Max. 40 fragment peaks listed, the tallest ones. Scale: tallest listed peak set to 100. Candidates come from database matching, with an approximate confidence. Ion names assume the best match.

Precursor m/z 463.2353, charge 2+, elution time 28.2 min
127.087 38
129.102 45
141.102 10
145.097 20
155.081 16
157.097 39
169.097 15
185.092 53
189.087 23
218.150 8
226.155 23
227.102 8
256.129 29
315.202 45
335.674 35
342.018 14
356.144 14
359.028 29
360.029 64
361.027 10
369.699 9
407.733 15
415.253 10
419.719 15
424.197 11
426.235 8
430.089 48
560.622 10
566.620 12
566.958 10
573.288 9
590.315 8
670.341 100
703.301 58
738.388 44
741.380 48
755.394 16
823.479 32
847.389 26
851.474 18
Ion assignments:
- 218.150: y2 +KA
- 315.202: y3 +P
- 573.288: y5 +EE
- 670.341: y6 +P
- 335.674: y6++
- 741.380: y7 +A
- 419.719: y8++ +P
- 185.092: b2 +SP
- 256.129: b3 +A
- 426.235: y4-H2O
- 157.097: a2
- 356.144: int. PEE
Peptide call: SPAPEEPKA (secure)
Modifications: none; Molecular formula: C40H64N10O15; Mass error: +0.8 ppm; Species: Homo sapiens; Measured neutral mass: 924.456 Da; Residues whose order the peaks leave open: K8-A9

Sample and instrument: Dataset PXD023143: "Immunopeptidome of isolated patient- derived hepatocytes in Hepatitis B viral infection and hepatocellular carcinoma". Sample from Homo sapiens. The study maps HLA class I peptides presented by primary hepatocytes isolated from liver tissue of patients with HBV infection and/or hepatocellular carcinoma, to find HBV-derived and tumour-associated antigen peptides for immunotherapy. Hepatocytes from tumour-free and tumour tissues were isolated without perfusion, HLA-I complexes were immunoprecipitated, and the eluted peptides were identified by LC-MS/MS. HLA-I immunoprecipitation from isolated hepatocytes; peptides eluted with 0.15% TFA, 10 kDa filtered, C18/HLB desalted; nanoLC (50 cm C18, 2 h gradient) on Orbitrap Fusion Lumos, positive mode, DDA with HCD fragmentation. Experimental condition: extract: HLA-I bound peptides (immunoprecipitation). Protease: none. Fragment spectra were generated by HCD and measured on Orbitrap Fusion Lumos.